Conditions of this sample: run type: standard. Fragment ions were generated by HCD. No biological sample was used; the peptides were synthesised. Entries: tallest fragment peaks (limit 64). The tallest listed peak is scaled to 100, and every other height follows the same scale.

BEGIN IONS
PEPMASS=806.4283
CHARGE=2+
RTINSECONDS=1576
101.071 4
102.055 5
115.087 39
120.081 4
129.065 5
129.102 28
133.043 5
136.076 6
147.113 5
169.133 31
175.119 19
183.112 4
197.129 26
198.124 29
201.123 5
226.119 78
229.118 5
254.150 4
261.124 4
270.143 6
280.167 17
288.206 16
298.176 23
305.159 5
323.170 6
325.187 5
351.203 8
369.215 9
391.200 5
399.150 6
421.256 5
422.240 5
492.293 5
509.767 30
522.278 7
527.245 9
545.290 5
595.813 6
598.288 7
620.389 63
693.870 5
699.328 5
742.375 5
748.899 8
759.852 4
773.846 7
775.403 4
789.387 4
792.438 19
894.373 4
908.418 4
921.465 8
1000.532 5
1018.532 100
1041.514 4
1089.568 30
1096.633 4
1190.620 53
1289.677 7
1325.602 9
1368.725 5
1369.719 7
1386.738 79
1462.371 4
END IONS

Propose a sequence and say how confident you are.
PQPVTAPEGDKAVFR
Certainty: 99%

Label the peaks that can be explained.
101.07 imm Q, 102.06 imm E, 120.08 imm F, 169.13 int(PV-CO), 175.12 y1, 183.11 int(VT-H2O), 197.13 int(PV), 198.12 a2, 201.12 int(VT), 226.12 b2, 270.14 int(TAP), 280.17 int(PVT-H2O), 298.18 int(PVT), 305.16 b3-H2O, 323.17 b3, 325.19 int(QPV), 369.22 int(PVTA), 399.15 int(PEGD), 421.26 y3, 422.24 b4, 492.29 y4, 509.77 y9 2+, 527.25 int(PEGDK), 545.29 y10 2+, 595.81 y11 2+, 598.29 int(PEGDKA), 620.39 y5, 693.87 y13 2+, 748.90 y14-H2O 2+, 775.40 y7-NH3, 792.44 y7, 1000.53 y9-H2O, 1018.53 y9, 1089.57 y10, 1190.62 y11, 1289.68 y12, 1368.73 y13-H2O, 1369.72 y13-NH3, 1386.74 y13

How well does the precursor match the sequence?
Taking 806.4281 as the calculated m/z, the error equals +0.2 ppm.

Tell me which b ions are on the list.
b2, b3 and b4.

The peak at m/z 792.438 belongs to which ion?
At m/z 792.438: y7, corresponding to the last 7 residues (GDKAVFR), charge 1+.